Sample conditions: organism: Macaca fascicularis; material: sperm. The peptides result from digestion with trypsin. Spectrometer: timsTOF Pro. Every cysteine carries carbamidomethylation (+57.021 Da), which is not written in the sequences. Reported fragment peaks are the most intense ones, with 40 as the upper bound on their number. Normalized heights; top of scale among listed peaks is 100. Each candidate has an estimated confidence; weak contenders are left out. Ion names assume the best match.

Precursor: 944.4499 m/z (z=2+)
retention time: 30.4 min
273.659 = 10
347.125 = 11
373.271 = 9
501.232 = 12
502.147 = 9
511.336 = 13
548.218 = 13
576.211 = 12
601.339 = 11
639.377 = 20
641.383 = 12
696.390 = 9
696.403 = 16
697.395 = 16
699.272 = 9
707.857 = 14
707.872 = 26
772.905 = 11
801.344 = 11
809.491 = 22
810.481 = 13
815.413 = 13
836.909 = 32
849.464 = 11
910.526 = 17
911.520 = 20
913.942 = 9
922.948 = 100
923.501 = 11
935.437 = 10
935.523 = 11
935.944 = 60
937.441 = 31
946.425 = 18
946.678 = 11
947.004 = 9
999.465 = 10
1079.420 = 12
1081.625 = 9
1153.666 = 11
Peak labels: {"y3 +IIK": 373.27, "y5 +EH": 639.38, "y6 +G": 696.40, "y7 +L": 809.49, "y8 +T": 910.53, "y9 +K(carb)": 1081.63, "b5": 576.21, "b9": 1079.42, "a5": 548.22, "p-H2O^2": 935.44, "p-NH3^2": 935.94}
Call: SEEETCAK(carb)TLGEHIIK
Confidence in the match: 0.40
Other possibilities: something else [0.60]